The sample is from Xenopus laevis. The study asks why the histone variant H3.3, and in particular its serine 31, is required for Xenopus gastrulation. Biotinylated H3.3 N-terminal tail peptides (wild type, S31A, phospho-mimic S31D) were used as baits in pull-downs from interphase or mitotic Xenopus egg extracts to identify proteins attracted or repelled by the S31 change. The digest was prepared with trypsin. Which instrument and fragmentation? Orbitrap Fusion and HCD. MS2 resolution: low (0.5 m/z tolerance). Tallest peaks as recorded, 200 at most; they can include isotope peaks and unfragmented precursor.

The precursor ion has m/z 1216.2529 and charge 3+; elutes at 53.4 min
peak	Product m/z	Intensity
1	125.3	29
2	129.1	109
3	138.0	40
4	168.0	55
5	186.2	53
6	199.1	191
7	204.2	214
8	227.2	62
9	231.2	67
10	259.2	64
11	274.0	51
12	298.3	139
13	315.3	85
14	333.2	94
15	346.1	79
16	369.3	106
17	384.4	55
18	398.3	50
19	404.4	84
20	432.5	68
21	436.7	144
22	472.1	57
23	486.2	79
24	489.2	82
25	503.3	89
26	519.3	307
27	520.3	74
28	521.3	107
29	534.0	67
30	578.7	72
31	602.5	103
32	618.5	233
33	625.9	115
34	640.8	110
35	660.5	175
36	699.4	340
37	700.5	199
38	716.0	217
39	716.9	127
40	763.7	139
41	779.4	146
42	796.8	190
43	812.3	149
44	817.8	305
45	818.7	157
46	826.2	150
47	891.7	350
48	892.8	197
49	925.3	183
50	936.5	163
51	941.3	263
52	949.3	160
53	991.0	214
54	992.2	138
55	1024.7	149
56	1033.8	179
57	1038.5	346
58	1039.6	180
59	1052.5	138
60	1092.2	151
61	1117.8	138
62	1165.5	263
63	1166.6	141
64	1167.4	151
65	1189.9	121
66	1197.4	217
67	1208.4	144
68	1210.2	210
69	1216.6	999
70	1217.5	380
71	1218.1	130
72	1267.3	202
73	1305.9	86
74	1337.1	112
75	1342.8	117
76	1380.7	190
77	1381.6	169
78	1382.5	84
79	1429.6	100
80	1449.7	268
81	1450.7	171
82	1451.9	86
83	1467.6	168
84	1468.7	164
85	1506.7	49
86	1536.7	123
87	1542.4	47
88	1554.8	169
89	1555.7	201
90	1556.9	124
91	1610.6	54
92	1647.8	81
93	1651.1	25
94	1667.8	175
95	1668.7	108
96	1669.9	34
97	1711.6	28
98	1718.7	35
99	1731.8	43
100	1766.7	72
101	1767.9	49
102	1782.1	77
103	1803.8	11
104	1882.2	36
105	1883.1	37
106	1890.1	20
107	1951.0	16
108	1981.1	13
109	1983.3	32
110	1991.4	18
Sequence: LIAASSRPNQPNAEGQFVVLSSSQSEESDVGEEGK
ID confidence: 99%
Chemical formula: C152H244N44O60
Mass error: -0.7 ppm
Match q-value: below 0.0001
Order not fixed by the main ion series: S5-R7, P8-Q10, P11-E14, Q16-F17, S23-Q24, S25-E26, E27-D29, G31-E32, G34-K35
Marked peaks: y1-H2O+ at 129.1, y2-H2O+ at 186.2, a2+ at 199.1, y2+ at 204.2, b2+ at 227.2, b3+ at 298.3, y3-H2O+ at 315.3, y3+ at 333.2, b4+ at 369.3, y5+ at 519.3, y5+ iso1 at 520.3, y6+ at 618.5, b7+ at 699.4, b7+ iso1 at 700.5, b17++ at 891.7, b18++ at 941.3, y9+ at 949.3, b10+ at 1038.5, b10+ iso1 at 1039.6, y11+ at 1165.5, y11+ iso1 at 1166.6, y13+ at 1380.7, y13+ iso1 at 1381.6, b14+ at 1449.7, b14+ iso1 at 1450.7, y14+ at 1467.6, y14+ iso1 at 1468.7, b15+ at 1506.7, y15+ at 1554.8, y16+ at 1667.8, y16+ iso1 at 1668.7, y17+ at 1766.7, b17+ at 1782.1